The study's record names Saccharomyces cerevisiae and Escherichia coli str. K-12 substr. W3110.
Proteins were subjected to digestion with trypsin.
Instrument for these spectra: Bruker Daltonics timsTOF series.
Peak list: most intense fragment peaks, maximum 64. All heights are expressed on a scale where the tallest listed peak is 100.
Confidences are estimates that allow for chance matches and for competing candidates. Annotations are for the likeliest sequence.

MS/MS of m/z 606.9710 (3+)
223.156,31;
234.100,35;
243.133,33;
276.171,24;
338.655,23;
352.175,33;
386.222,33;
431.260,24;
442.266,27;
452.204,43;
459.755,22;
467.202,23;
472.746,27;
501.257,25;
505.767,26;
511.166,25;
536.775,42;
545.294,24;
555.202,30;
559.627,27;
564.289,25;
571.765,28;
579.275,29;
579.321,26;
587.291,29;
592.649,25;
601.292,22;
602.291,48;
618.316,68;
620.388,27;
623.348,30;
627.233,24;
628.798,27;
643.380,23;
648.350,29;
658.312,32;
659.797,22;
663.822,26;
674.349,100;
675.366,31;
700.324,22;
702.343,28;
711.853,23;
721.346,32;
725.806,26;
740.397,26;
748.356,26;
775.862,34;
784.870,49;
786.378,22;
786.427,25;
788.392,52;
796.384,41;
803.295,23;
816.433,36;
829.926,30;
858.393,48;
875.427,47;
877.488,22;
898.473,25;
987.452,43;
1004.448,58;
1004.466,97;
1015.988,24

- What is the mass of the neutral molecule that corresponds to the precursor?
  The value is 1817.891 Da, the product of (m/z − 1.00728) and 3.

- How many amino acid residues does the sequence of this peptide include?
  14 residues long.

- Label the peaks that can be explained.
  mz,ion
276.171,y2+ +TR
618.316,y5+ +NID
875.427,y7+ +QE
1004.466,y8+ +E
784.870,y12++
702.343,b5+
472.746,b7++ +IE
536.775,b8++ +Q
601.292,b9++ +E
658.312,b10++ +N
858.393,y7-NH3+
987.452,y8-NH3+
711.853,y11-H2O++
775.862,y12-H2O++
223.156,a2+
674.349,a5+
452.204,internal QWH

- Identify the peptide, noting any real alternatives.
  HLQWHIEQENIDTR [90%]

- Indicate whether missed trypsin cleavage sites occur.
  There are none.

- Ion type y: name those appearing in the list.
  y2, y5, y7, y8 and y12.

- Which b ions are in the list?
  b5, b7, b8, b9 and b10.